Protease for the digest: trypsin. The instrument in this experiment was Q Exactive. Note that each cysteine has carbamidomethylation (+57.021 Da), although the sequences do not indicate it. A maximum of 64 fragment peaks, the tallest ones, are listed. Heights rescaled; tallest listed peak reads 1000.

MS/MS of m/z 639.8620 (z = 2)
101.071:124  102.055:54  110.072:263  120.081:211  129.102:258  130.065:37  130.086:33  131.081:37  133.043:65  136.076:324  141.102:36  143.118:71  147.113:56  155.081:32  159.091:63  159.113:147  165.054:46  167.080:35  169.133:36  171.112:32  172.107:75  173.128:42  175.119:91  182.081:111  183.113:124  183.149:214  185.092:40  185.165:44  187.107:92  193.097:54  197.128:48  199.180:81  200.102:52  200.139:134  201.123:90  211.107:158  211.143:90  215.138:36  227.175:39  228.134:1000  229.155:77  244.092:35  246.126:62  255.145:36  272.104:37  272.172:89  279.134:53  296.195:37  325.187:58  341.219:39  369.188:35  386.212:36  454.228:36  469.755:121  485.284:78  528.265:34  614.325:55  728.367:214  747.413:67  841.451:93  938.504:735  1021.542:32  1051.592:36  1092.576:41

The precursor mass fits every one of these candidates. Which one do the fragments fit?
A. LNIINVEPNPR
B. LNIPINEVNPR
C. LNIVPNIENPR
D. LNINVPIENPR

B = LNIPINEVNPR.

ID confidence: high, 99%
Explained peaks: b2 228.134, y8 938.504, int IP-CO 183.149, y6 728.367, b2-NH3 211.107, a2 200.139, y8(2+) 469.755, y7 841.451, y1 175.119, int IP 211.143, y2 272.172, y4 485.284, int NIP 325.187, y5 614.325, immonium E 102.055, b3 341.219, int PINE 454.228, y9 1051.592, y2-NH3 255.145, y3 386.212, int NE 244.092, y3-NH3 369.188